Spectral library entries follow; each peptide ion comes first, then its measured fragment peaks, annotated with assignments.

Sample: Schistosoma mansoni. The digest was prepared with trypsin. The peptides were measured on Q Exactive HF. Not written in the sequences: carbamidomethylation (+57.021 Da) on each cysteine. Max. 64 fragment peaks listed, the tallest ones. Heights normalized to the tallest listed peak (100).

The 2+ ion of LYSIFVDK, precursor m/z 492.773
- 86.10/100 [immonium L/I]
- 136.08/53 [immonium Y]
- 708.39/30 [y(6)]
- 249.16/29 [a(2)]
- 120.08/27 [immonium F]
- 508.28/18 [y(4)]
- 72.08/17 [immonium V]
- 257.20/17
- 361.21/15 [y(3)]
- 262.14/15 [y(2)]
- 70.07/15
- 201.12/14 [internal SI]
- 394.88/13
- 173.13/12 [internal SI-CO]
- 348.19/11 [internal SIF]
- 147.11/10 [y(1)]
- 84.08/10 [immonium K-NH3]
- 394.85/9
- 233.16/6
- 198.48/6
- 263.14/6
- 394.92/6
- 80.38/5
- 362.17/5 [internal FVD]
- 198.47/5
- 110.07/5
- 130.09/4 [y(1)-NH3]
- 725.34/4
- 80.39/4
- 346.18/4 [b(3)-H2O]
- 84.04/3
- 155.12/3
- 437.76/3
- 394.82/3
- 549.06/3
- 219.15/3 [internal FV-CO]
- 175.12/3
- 447.26/3 [internal SIFV]
- 99.73/3
- 247.14/3 [internal FV]
- 277.15/3 [b(2)]
- 159.09/2
- 128.10/2
- 112.59/2
- 196.24/2
- 302.80/2
- 79.84/2
- 200.16/2
- 74.33/2
- 255.98/2
- 277.89/2
- 272.33/2
- 87.06/2
- 187.14/2
- 197.60/2
- 101.07/2
- 194.60/2
- 242.48/2
- 110.46/2
- 93.12/2
- 170.55/2
- 72.93/2
- 72.06/1
- 175.39/1
Probability correct: 98%

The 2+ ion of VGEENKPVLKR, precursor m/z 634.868
- 571.32/100
- 612.42/84 [y(5)]
- 854.56/28 [y(7)]
- 395.15/25
- 129.10/24 [a(2)]
- 395.18/21
- 1268.73/20 [p]
- 395.11/13
- 740.51/13 [y(6)]
- 175.12/11 [y(1)]
- 1122.27/10
- 983.60/9 [y(8)]
- 395.20/9
- 395.06/9
- 837.53/8 [y(7)-NH3]
- 303.36/8
- 833.83/8
- 727.03/8
- 924.79/7
- 502.31/7
- 593.69/7
- 572.49/6
- 88.98/6
- 543.32/6
- 157.10/5 [b(2)]
- 392.84/5
- 99.75/5
- 321.65/5
- 310.84/5
- 284.49/5
- 281.39/4
- 112.61/4
- 187.07/4
- 282.60/4
- 226.84/4
- 154.52/4
- 196.62/4
- 244.30/4
- 246.69/4
- 136.44/4
- 105.19/4
Probability correct: 99%